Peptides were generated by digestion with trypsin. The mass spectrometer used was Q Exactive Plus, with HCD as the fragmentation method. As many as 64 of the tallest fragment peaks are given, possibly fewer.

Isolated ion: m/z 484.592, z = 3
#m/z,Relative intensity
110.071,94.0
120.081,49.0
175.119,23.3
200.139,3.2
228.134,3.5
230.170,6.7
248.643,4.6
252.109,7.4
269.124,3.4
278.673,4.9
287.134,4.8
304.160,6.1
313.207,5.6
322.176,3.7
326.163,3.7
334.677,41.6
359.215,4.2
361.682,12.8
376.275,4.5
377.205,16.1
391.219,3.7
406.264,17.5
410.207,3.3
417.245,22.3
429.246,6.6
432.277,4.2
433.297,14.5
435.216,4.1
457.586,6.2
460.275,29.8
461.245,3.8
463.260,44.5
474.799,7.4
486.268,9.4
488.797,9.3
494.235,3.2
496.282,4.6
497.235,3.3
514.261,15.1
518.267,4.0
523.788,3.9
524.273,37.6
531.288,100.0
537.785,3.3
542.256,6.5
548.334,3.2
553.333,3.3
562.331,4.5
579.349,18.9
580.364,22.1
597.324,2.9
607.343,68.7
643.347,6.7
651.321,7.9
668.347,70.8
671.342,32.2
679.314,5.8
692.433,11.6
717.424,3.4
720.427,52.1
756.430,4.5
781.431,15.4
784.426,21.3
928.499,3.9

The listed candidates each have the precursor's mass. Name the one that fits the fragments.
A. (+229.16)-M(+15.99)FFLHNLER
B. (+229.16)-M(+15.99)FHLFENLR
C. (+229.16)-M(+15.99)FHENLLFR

Select A ((+229.16)-M(+15.99)FFLHNLER). Matching b and y ions: 15 for A, 6 for B and 4 for C.

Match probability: 0.99
Matched peaks: {"y(4)": 531.288, "H immonium": 110.071, "y(5)": 668.347, "b(3)-CH4SO": 607.343, "b(4)-CH4SO": 720.427, "F immonium": 120.081, "prec-CH4SO 3+": 463.260, "y(5) 2+": 334.677, "b(2)": 524.273, "b(3)": 671.342, "b(2)-CH4SO": 460.275, "y(1)": 175.119, "y(3)": 417.245, "b(4)": 784.426, "b(1)": 377.205, "y(6)": 781.431, "y(4)-NH3": 514.261, "y(5)-NH3": 651.321, "internal HN": 252.109, "intact tag": 230.170, "a(3)": 643.347, "y(2)": 304.160, "y(2)-NH3": 287.134, "a(2)": 496.282, "a(4)": 756.430, "b(6) 2+": 518.267, "y(7)": 928.499, "b(5) 2+": 461.245, "y(5)-NH3 2+": 326.163, "y(6) 2+": 391.219, "internal NL": 228.134, "internal HNLE": 494.235, "internal NL-CO": 200.139}